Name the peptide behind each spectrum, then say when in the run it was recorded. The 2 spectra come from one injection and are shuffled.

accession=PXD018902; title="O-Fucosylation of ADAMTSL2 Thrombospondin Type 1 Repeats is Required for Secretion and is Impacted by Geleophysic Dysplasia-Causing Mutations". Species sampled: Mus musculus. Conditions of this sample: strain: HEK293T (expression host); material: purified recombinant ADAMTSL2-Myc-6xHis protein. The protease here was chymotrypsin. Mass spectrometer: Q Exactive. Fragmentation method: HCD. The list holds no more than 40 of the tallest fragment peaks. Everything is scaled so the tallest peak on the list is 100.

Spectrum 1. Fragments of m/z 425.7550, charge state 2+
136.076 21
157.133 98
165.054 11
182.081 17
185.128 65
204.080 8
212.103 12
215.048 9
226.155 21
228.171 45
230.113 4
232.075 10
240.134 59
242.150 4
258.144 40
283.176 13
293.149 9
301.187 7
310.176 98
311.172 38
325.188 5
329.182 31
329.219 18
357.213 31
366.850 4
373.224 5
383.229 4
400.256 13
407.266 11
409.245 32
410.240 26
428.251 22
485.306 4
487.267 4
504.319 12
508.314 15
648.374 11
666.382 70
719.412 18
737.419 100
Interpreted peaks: 182.081 is y1+ | 310.176 is y2+ | 409.245 is y3+ | 508.314 is y4+ | 666.382 is y6+ | 737.419 is y7+ | 185.128 is b2+ | 242.150 is b3+ | 293.149 is y2-NH3+ | 648.374 is y6-H2O+ | 719.412 is y7-H2O+ | 325.188 is b4-H2O+ | 157.133 is a2+ | 212.103 is int AGT-H2O | 228.171 is int VK | 230.113 is int AGT | 240.134 is int GTV-H2O | 258.144 is int GTV | 329.182 is int AGTV | 357.213 is int GTVV | 136.076 is Y immonium
Peptide candidates:
  IAGTVVKY (99%)
Eluted at 15.8 min

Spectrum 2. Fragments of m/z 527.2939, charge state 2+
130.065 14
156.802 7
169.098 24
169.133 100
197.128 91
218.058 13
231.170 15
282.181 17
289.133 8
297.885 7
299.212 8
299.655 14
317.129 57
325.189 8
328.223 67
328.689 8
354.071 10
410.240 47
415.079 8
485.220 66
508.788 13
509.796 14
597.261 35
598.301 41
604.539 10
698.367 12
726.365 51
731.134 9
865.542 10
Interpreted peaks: 231.170 is y2+ | 328.223 is y3+ | 218.058 is b2+ | 317.129 is b3+ | 485.220 is b5+ | 598.301 is b6+ | 726.365 is b7+ | 289.133 is a3+ | 698.367 is a7+ | 169.098 is int PA | 169.133 is int VP-CO | 197.128 is int VP | 282.181 is int PAI | 325.189 is int QPV | 410.240 is int PAIQ
Peptide candidates:
  C[+57.0215]GVPAIQPVL (99%)
Eluted at 24.7 min